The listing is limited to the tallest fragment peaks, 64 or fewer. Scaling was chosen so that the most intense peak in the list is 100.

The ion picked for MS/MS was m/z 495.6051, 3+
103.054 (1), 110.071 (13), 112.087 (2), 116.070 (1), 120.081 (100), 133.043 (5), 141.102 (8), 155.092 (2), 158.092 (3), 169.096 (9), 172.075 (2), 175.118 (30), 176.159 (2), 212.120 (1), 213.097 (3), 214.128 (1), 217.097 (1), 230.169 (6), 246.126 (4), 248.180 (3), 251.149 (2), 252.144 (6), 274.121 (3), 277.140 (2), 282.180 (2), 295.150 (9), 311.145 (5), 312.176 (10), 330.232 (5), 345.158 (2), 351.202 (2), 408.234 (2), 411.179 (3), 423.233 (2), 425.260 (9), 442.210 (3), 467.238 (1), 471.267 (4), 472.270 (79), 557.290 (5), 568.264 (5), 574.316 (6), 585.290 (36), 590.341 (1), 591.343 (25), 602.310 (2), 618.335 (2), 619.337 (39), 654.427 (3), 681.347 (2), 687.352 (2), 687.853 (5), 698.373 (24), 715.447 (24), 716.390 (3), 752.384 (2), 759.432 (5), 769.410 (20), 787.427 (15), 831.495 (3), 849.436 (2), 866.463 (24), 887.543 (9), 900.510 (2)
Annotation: 175.118 = y1 +R | 312.176 = y2 +H | 425.260 = y3 +I | 585.290 = y4 +C[Carbamidomethyl] | 698.373 = y5 +I | 769.410 = y6 +A | 866.463 = y7 +P | 472.270 = b2 +[TMT6plex]-QN | 619.337 = b3 +F | 716.390 = b4 +P | 787.427 = b5 +A | 900.510 = b6 +I | 158.092 = y1-NH3 | 295.150 = y2-NH3 | 408.234 = y3-NH3 | 568.264 = y4-NH3 | 681.347 = y5-NH3 | 752.384 = y6-NH3 | 849.436 = y7-NH3 | 602.310 = b3-NH3 | 330.232 = a1 | 591.343 = a3 | 759.432 = a5 | 141.102 = internal PA-CO | 169.096 = internal PA | 246.126 = internal IC[Carbamidomethyl]-CO | 251.149 = internal IH | 274.121 = internal IC[Carbamidomethyl] | 282.180 = internal PAI | 345.158 = internal AIC[Carbamidomethyl] | 411.179 = internal C[Carbamidomethyl]IH | 442.210 = internal PAIC[Carbamidomethyl] | 110.071 = imm. H | 112.087 = imm. R-NH3 | 120.081 = imm. F | 133.043 = imm. C(cam) | 230.169 = whole tag
Candidate: [TMT6plex]-QNFPAIC[Carbamidomethyl]IHR
Match confidence: 99%
Modified residues: a TMT 6/10/11-plex tag on the N-terminus and carbamidomethylation on C7
Calculated mass: 1483.7921 Da
Precursor mass error: +0.9 ppm
Matched intensity: 84%
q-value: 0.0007
Neutral mass: 1483.793 Da

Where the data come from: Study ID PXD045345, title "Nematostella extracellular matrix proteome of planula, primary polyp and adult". Sampled organism(s): Nematostella vectensis. Sample details: material: decellularized mesoglea (extracellular matrix). The digesting enzyme was trypsin. Instrument = Q Exactive.